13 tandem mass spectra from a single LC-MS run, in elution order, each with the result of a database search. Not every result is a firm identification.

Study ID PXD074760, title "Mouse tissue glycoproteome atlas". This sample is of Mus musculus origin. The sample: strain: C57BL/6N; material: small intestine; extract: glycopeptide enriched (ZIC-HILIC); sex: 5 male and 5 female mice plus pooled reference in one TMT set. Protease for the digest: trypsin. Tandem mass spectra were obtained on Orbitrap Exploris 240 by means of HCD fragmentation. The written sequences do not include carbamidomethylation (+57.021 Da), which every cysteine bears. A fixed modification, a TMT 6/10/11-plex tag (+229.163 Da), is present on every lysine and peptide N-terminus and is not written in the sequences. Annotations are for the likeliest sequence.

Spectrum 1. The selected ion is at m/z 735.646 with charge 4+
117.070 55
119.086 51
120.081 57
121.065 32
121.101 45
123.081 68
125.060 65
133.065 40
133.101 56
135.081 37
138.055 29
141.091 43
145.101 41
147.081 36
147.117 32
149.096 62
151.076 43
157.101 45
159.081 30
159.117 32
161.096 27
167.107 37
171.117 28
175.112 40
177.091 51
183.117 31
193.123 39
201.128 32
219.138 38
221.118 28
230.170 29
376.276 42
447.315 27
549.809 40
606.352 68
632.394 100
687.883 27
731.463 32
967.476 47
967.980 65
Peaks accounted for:
120.081 imm(F)
230.170 cleaved tag
376.276 y1
447.315 y2
549.809 b8^2
606.352 b9^2
632.394 y4
687.883 b10^2
731.463 y5
967.476 b15^2
967.980 b15^2 M+1
Call: TSRPENAIIYSNNEDFQVGQAK (90%)

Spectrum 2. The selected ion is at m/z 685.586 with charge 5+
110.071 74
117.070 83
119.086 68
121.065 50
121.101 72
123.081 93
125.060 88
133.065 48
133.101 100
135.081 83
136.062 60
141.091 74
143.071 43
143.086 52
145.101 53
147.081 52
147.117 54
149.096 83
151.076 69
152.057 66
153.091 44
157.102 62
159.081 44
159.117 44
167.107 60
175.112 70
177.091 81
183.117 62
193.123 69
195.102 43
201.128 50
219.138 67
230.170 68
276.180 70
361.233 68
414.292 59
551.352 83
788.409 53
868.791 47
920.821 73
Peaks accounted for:
110.071 imm(H)
230.170 cleaved tag
276.180 b3^2
361.233 b5^2
414.292 b2
551.352 b3
788.409 y11^2
868.791 y18^3
920.821 y20^3
Call: LAHLGVQIKGEDEEDNNLEVRETK (90%)

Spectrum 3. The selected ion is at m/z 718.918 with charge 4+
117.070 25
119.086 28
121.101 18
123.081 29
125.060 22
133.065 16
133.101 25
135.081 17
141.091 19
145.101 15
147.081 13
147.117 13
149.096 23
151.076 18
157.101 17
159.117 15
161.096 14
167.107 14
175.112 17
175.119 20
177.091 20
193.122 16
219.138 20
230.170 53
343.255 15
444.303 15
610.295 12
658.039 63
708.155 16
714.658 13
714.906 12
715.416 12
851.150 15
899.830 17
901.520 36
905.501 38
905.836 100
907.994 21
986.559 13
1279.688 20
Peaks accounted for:
175.119 y1
230.170 cleaved tag
343.255 b1
444.303 b2
610.295 y5
658.039 y13^3
714.658 precursor-NH3^4
714.906 precursor-NH3^4 M+1
851.150 b17^3
901.520 b6
986.559 y13^2
1279.688 y9-NH3
Call: LTITQDGNKFTVKESSNFR (90%)

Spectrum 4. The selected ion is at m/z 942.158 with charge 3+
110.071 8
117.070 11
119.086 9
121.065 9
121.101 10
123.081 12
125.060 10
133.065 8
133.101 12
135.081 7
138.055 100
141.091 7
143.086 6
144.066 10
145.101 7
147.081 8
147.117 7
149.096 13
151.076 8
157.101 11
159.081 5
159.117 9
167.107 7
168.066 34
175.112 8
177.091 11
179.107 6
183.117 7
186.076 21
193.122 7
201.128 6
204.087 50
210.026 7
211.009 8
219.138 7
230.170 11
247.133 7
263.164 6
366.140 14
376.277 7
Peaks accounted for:
110.071 imm(H)
230.170 cleaved tag
376.277 y1
Call: FSASSAATQVACDHCLTEIAVK (60%); or HQSVPEGEKTYECNICGK as its M+1 isotope (10%)
The fragments do not clearly separate these candidates.

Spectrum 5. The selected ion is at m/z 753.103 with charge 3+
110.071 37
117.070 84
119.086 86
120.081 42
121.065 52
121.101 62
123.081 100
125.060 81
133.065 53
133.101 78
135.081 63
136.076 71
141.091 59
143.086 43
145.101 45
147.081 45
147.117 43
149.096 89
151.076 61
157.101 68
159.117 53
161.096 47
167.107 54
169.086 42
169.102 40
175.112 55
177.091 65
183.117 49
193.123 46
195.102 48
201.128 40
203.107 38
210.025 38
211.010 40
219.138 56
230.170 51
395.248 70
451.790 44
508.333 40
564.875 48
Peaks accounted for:
136.076 imm(Y)
230.170 cleaved tag
395.248 b3^2
451.790 b4^2
508.333 b5^2
564.875 b6^2
Call: SKDIILVSYCTLGSSR (90%)

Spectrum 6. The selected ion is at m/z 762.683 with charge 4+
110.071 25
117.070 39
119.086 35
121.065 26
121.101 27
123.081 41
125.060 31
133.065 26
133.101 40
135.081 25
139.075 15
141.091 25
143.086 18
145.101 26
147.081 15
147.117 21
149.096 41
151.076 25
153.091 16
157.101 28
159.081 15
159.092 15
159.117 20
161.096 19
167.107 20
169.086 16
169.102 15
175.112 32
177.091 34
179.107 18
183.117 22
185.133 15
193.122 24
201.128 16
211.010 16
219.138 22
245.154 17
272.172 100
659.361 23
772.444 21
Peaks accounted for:
110.071 imm(H)
272.172 y2
659.361 b4
772.444 b5
Call: VDQSILTGESVSVIKHTDPVPDPR (60%)

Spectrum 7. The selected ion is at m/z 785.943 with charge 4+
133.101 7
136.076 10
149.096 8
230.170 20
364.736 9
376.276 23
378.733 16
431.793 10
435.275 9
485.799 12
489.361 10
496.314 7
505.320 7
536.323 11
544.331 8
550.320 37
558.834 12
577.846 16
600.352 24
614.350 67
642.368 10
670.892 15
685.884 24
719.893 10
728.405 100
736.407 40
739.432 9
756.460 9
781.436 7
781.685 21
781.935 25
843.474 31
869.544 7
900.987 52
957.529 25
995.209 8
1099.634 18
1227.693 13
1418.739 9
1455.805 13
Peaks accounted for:
136.076 imm(Y)
230.170 cleaved tag
376.276 y1
378.733 b4^2
431.793 y3^2
435.275 b5^2
485.799 b6^2
496.314 y4^2
505.320 y2
550.320 b7^2
577.846 y5^2
614.350 b8^2
642.368 y6^2
670.892 b9^2
685.884 y7^2
719.893 b10-NH3^2
728.405 b10^2
736.407 y8^2
739.432 b4-NH3
756.460 b4
781.436 precursor-H2O^4
781.685 precursor-NH3^4
781.935 precursor-NH3^4 M+1
843.474 y10^2
869.544 b5
900.987 y11^2
957.529 y12^2
1099.634 b7
1227.693 b8
1455.805 b10
Call: RIQEITEQLDITTSEYEKEK (99%)

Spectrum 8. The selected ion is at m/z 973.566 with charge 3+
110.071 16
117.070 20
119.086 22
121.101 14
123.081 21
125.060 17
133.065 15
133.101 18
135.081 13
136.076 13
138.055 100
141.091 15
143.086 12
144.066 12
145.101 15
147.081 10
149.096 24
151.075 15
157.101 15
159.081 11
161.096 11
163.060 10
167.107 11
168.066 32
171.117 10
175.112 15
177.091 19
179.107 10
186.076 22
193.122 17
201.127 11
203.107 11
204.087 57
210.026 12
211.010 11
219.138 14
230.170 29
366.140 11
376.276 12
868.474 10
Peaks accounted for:
136.076 imm(Y)
230.170 cleaved tag
376.276 y1
868.474 y5
Call: ALYVSDKLQAGTVFVNTYNK (60%)

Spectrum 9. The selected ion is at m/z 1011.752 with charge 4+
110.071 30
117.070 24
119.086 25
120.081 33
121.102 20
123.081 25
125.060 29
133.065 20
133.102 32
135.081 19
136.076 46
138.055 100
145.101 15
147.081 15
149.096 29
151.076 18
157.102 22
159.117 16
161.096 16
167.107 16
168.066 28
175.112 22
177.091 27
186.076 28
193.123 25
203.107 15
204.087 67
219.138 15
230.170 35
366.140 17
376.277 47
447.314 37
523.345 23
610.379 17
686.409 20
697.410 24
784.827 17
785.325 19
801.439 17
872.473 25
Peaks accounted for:
110.071 imm(H)
120.081 imm(F)
136.076 imm(Y)
230.170 cleaved tag
376.277 y1
523.345 y2
686.409 y3
784.827 b12-H2O^2
785.325 b12-NH3^2
801.439 y4
872.473 y5
Call: HDSEQDNSDNNTIFVQGLGENVTIESVADYFK (60%)

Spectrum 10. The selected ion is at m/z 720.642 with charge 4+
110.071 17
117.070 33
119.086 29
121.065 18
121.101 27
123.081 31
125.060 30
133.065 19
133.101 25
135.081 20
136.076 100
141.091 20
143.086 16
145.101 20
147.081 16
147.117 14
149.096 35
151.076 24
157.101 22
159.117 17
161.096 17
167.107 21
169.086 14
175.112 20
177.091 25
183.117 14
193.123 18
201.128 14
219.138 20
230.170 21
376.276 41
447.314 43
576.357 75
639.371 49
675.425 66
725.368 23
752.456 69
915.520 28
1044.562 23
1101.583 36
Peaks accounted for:
136.076 imm(Y)
230.170 cleaved tag
376.276 y1
447.314 y2
576.357 y3
639.371 b3
675.425 y4
752.456 b4
915.520 b5
1044.562 b6
1101.583 b7
Call: VYFIYEGYQGLVDGGSNIVEAK (90%)

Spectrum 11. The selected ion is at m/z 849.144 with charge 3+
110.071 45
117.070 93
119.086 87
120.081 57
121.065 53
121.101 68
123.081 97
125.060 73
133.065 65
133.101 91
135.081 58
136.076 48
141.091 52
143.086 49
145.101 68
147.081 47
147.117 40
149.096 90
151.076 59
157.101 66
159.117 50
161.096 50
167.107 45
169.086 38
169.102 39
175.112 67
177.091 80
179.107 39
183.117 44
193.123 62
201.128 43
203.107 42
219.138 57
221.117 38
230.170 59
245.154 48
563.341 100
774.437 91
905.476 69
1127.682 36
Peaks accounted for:
120.081 imm(F)
230.170 cleaved tag
563.341 b3
774.437 b5
905.476 b6
1127.682 y11
Call: SFVPNMIGGASQADLAVLVISAR (60%)

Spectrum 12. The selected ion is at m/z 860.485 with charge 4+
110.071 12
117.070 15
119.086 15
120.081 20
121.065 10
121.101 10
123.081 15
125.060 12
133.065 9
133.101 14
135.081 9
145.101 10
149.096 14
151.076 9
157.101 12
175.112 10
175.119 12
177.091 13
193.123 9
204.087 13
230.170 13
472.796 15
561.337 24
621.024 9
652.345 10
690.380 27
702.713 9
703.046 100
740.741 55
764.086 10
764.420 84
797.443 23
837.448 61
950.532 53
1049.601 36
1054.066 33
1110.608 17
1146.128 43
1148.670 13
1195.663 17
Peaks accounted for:
120.081 imm(F)
175.119 y1
230.170 cleaved tag
472.796 b4^2
561.337 y5
621.024 b10^3
652.345 b7^2
690.380 y6
703.046 b12^3
740.741 b13^3
764.420 b14^3
797.443 b15^3
837.448 y7
950.532 y8
1049.601 y9
1054.066 b12^2
1110.608 b13^2
1146.128 b14^2
1148.670 y10
1195.663 b15^2
Call: IKEDEDDKTVMDLAVVLFETATLR (99%)

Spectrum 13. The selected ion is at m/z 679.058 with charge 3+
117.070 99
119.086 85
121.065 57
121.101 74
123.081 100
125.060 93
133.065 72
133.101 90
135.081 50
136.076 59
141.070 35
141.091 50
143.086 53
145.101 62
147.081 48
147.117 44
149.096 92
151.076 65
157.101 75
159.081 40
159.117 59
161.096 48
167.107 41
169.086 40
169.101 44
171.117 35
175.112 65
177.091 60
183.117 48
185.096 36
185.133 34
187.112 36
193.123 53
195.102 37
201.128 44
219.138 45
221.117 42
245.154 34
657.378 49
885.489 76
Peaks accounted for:
136.076 imm(Y)
657.378 b5
885.489 b7
Call: LADGAIDLYAMVVVLSR (60%)